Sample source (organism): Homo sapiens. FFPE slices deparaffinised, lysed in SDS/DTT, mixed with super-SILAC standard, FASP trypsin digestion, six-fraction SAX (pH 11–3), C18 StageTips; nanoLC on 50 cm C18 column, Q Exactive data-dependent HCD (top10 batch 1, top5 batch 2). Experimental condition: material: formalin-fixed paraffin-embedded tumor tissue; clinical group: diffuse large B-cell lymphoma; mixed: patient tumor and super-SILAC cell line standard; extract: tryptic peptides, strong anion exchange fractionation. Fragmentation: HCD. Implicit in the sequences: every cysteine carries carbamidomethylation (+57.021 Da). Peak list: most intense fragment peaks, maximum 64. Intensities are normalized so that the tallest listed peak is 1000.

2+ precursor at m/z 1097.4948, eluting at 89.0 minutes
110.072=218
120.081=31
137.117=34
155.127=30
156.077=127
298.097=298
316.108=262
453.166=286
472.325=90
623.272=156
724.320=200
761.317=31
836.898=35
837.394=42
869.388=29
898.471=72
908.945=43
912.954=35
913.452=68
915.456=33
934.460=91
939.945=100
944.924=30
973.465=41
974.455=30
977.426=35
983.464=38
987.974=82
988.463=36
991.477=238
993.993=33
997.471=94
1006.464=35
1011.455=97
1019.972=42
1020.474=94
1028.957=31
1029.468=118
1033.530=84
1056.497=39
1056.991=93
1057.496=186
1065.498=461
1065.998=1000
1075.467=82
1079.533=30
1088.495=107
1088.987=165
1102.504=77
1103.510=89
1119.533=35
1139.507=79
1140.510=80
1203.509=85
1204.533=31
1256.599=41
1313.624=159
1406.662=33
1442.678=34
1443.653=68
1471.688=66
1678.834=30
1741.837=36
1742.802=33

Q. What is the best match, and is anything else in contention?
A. AGISEM(+15.99)FEGHQGPITGIHCH [99%]

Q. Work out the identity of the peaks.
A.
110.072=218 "Imm-H"
120.081=31 "Imm-F"
137.117=34 "n/a"
155.127=30 "n/a"
156.077=127 "y1"
298.097=298 "y2-H2O"
316.108=262 "y2"
453.166=286 "y3"
472.325=90 "n/a"
623.272=156 "y5"
724.320=200 "y6"
761.317=31 "n/a"
836.898=35 "n/a"
837.394=42 "y7"
869.388=29 "n/a"
898.471=72 "n/a"
908.945=43 "n/a"
912.954=35 "n/a"
913.452=68 "n/a"
915.456=33 "n/a"
934.460=91 "y8"
939.945=100 "b18 2+"
944.924=30 "n/a"
973.465=41 "y9-H2O"
974.455=30 "n/a"
977.426=35 "n/a"
983.464=38 "n/a"
987.974=82 "n/a"
988.463=36 "n/a"
991.477=238 "y9"
993.993=33 "n/a"
997.471=94 "n/a"
1006.464=35 "n/a"
1011.455=97 "b19-NH3 2+"
1019.972=42 "b19 2+"
1020.474=94 "b19 2+ 13C"
1028.957=31 "n/a"
1029.468=118 "n/a"
1033.530=84 "n/a"
1056.497=39 "n/a"
1056.991=93 "n/a"
1057.496=186 "n/a"
1065.498=461 "precursor-CH4SO 2+"
1065.998=1000 "precursor-CH4SO 2+ 13C"
1075.467=82 "b10"
1079.533=30 "n/a"
1088.495=107 "precursor-H2O 2+"
1088.987=165 "precursor-NH3 2+"
1102.504=77 "y10-NH3"
1103.510=89 "y10-NH3 13C"
1119.533=35 "y10"
1139.507=79 "b11-CH4SO"
1140.510=80 "b11-CH4SO 13C"
1203.509=85 "b11"
1204.533=31 "n/a"
1256.599=41 "y11"
1313.624=159 "y12"
1406.662=33 "b14-CH4SO"
1442.678=34 "y13"
1443.653=68 "n/a"
1471.688=66 "n/a"
1678.834=30 "n/a"
1741.837=36 "b17"
1742.802=33 "n/a"

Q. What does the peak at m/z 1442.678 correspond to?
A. The signal at m/z 1442.678 corresponds to y13, namely the last 13 residues (EGHQGPITGIHCH), charge 1+.

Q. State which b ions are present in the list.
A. b10, b11, b17, b18 and b19.

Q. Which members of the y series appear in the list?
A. y1, y2, y3, y5, y6, y7, y8, y9, y10, y11, y12 and y13.

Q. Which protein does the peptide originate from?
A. Cytoplasmic dynein 1 intermediate chain 2 (DYNC1I2, Q13409), residues 466 to 485.